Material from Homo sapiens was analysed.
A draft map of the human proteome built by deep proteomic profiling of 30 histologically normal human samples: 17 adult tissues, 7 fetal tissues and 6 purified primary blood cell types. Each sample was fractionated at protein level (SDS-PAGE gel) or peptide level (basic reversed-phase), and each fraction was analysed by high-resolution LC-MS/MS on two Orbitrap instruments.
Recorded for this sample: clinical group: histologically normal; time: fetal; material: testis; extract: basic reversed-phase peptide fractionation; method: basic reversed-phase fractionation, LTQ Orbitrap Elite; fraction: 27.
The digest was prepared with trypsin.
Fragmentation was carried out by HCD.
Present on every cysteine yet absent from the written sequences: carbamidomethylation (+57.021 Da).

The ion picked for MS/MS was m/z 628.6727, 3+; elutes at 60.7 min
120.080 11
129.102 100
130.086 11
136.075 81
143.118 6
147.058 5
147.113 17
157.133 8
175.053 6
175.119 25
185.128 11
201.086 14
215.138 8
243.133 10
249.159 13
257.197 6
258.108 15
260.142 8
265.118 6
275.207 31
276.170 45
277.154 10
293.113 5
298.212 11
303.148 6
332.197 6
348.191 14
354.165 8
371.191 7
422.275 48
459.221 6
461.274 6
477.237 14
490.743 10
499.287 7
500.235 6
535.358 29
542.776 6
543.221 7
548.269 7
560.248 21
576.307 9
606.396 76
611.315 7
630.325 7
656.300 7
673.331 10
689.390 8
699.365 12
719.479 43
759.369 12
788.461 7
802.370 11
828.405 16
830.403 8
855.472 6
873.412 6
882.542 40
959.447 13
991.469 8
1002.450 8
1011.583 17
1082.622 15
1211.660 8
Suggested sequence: [+43.0058]-MKQELEAEYLAIFKK
Certainty: almost certain, 99%
Alternative assignments: none found
Calculated monoisotopic mass: 1882.9863 Da | Explained intensity: 82% | Cleavages seen: 13 of 14
Fragment matches: 129.102 [y1-H2O], 136.075 [immonium Y], 606.396 [y5], 422.275 [y3], 276.170 [int(FK)], 719.479 [y6], 882.542 [y7], 275.207 [y2], 535.358 [y4], 560.248 [b4], 1011.583 [y8], 147.113 [y1], 1082.622 [y9], 258.108 [int(QE)], 477.237 [int(AEYL)], 348.191 [int(YLA)], 201.086 [int(EA)], 249.159 [int(YL-CO)], 120.080 [immonium F], 185.128 [int(LA)], 802.370 [b6], 130.086 [y1-NH3], 298.212 [int(LAI)], 277.154 [int(YL)], 243.133 [int(EL)], 673.331 [b5], 215.138 [int(EL-CO)], 1002.450 [b8], 157.133 [int(LA-CO)], 1211.660 [y10], 656.300 [b5-NH3], 543.221 [b4-NH3], 499.287 [int(KQEL)], 371.191 [int(QEL)], 303.148 [b2], 332.197 [int(AIF)], 855.472 [y14 2+], 257.197 [y2-H2O], 873.412 [b7], 265.118 [int(EY-CO)], 461.274 [int(YLAI)], 175.053 [b1], 500.235 [int(QELE)], 293.113 [int(EY)], 147.058 [a1]